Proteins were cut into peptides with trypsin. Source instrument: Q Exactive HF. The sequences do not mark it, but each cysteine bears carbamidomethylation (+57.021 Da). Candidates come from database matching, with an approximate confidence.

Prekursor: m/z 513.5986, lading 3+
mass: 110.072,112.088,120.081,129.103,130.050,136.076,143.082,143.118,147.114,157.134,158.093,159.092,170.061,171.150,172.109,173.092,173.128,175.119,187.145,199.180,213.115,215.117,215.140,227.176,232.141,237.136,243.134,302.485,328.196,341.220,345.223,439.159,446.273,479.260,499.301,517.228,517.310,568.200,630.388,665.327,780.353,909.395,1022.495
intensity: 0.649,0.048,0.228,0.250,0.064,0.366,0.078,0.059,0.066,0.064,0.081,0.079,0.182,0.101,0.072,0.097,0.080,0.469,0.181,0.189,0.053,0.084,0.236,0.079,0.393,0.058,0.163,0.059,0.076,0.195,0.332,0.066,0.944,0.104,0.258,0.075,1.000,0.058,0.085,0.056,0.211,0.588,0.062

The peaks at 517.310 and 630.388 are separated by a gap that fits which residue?
With a residue mass of 113.084, leucine or isoleucine (L/I) matches the gap of 113.078.

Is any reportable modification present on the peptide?
Negative.

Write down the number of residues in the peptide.
14 residues long.

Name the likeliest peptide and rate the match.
{"LEVHGEDELATLGR": 0.99}

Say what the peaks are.
m/z 110.072: H immonium
m/z 112.088: R-NH3 immonium
m/z 158.093: y_1-NH3
m/z 173.092: AT internal
m/z 175.119: y_1
m/z 215.117: y_2-NH3
m/z 215.140: a_2
m/z 232.141: y_2
m/z 237.136: VH internal
m/z 243.134: b_2
m/z 328.196: y_3-NH3
m/z 345.223: y_3
m/z 439.159: HGED internal
m/z 446.273: y_4
m/z 479.260: b_4
m/z 499.301: y_5-H2O
m/z 517.310: y_5
m/z 630.388: y_6
m/z 665.327: b_6
m/z 780.353: b_7
m/z 909.395: b_8